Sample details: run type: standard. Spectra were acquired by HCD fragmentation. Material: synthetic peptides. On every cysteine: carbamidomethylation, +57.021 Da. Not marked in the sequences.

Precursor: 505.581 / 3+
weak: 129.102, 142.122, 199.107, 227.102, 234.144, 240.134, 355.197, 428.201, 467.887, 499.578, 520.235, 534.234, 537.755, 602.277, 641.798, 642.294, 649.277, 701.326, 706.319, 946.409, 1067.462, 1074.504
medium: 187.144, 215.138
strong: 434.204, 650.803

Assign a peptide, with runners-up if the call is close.
ITPEKPAEEGNDSK - 99%

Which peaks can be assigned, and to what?
  129.102 y1-H2O
  187.144 a2
  199.107 int(TP)
  215.138 b2
  227.102 int(PE)
  234.144 y2
  355.197 int(PEK)
  434.204 y12 3+
  467.887 y13 3+
  499.578 p-H2O 3+
  520.235 y5
  537.755 y10 2+
  602.277 y11 2+
  641.798 y12-H2O 2+
  642.294 y12-NH3 2+
  649.277 y6
  650.803 y12 2+
  701.326 y13 2+
  946.409 y9
  1074.504 y10